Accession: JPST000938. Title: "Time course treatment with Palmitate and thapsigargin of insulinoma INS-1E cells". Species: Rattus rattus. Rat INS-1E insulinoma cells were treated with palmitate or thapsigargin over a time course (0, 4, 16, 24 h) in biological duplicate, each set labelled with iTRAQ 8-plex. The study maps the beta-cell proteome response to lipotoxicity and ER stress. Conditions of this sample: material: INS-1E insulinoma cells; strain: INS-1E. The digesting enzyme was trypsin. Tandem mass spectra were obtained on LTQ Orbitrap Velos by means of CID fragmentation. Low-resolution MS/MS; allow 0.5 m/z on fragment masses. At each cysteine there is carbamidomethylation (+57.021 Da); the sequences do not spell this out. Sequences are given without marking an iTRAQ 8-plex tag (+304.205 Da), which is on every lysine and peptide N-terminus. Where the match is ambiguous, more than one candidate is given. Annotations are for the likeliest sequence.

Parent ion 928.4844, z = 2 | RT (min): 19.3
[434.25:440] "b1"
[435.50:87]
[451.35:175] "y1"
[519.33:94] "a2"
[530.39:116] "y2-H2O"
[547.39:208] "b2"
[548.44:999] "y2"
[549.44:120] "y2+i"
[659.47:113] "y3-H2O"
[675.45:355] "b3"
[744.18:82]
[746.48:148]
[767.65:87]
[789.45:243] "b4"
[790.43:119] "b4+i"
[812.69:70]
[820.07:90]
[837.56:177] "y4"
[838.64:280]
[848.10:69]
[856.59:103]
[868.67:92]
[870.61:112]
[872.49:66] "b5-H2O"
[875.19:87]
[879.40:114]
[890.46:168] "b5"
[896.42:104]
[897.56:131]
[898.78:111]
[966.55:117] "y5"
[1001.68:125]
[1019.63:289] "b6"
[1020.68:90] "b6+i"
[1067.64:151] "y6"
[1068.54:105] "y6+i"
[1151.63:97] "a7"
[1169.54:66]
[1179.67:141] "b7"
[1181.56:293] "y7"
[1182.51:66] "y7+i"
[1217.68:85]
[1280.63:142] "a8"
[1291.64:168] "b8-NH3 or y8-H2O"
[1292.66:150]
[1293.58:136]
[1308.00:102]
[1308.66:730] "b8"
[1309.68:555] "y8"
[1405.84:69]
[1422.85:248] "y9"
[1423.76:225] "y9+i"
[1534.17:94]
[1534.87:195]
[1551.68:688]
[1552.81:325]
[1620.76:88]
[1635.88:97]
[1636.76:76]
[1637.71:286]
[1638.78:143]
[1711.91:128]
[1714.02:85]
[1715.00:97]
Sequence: EIQNTECEPK, firm, 99%
Modified residues: only the fixed ones
Chemical formula: C64[13C]14H130N20[15N]2O27S
Intensity explained: 59%
Bond coverage: 9 of 9
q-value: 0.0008
Protein: SNF2 histone linker PHD RING helicase (Shprh, A0A8I6A1C4)
Position in protein: 551-560
Observed mass: 1854.954 Da